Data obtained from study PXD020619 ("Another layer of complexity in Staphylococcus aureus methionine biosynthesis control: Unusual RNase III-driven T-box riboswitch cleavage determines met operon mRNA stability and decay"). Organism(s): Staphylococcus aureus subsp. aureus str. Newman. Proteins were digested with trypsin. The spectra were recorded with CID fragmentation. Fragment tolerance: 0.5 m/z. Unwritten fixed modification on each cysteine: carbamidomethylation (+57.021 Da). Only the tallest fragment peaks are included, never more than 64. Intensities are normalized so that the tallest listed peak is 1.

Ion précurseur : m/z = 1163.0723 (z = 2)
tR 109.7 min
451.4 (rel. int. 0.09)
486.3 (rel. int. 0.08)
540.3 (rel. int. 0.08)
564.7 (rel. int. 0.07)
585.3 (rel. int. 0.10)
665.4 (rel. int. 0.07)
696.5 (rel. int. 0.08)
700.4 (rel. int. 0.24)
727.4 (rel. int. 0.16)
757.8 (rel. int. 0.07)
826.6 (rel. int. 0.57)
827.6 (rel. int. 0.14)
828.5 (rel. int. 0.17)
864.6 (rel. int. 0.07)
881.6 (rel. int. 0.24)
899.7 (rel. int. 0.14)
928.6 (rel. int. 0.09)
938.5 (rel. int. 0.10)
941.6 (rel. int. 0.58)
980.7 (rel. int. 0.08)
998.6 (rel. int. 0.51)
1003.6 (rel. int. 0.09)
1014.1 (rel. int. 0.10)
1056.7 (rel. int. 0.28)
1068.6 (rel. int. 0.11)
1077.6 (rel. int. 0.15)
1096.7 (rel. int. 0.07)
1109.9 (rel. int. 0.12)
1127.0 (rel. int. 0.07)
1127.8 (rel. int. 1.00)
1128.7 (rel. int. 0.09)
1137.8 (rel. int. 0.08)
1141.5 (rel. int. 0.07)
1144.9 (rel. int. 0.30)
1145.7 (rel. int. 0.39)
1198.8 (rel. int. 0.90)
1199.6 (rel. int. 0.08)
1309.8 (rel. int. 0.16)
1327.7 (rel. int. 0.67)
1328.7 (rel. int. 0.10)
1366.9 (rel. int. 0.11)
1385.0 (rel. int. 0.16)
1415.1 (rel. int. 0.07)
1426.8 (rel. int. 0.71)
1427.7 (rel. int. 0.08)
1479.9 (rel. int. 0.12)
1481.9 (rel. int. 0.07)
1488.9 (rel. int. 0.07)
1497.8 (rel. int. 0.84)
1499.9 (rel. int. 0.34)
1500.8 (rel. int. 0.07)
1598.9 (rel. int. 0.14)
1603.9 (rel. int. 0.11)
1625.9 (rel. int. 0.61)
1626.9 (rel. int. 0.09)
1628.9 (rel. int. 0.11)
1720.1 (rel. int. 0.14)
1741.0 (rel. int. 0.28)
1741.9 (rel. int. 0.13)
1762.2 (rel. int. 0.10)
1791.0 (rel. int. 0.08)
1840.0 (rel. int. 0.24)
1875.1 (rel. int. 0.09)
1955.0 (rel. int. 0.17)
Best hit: GNKADVDKAVEAADDVYLEFR
ID confidence: 99%
Chemical formula: C101H157N27O36
Monoisotopic mass: 2324.1285 Da
Cleavages seen: 14 of 20
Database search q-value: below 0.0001
Protein match: Putative aldehyde dehydrogenase (SAV2122, Q99SD6)
Order taken from the database: G1-N2, K3-A4, E11-A13, E19-R21
Ions assigned: 451.4 = y3, 486.3 = b5, 585.3 = b6, 700.4 = b7, 727.4 = y5, 826.6 = y6, 827.6 = y6 iso1, 828.5 = b8, 881.6 = b9-H2O, 899.7 = b9, 941.6 = y7, 980.7 = b10-H2O, 998.6 = b10, 1056.7 = y8, 1068.6 = y19-H2O^2, 1077.6 = y19^2, 1127.8 = y9 or b11, 1198.8 = y10 or b12, 1309.8 = y11-H2O, 1327.7 = y11, 1328.7 = y11 iso1, 1366.9 = b14-H2O, 1385.0 = b14, 1426.8 = y12, 1427.7 = y12 iso1, 1479.9 = y13-H2O, 1481.9 = b15-H2O, 1497.8 = y13, 1499.9 = b15, 1500.8 = b15 iso1, 1598.9 = b16, 1625.9 = y14, 1626.9 = y14 iso1, 1741.0 = y15, 1741.9 = y15 iso1, 1762.2 = b17, 1840.0 = y16, 1875.1 = b18, 1955.0 = y17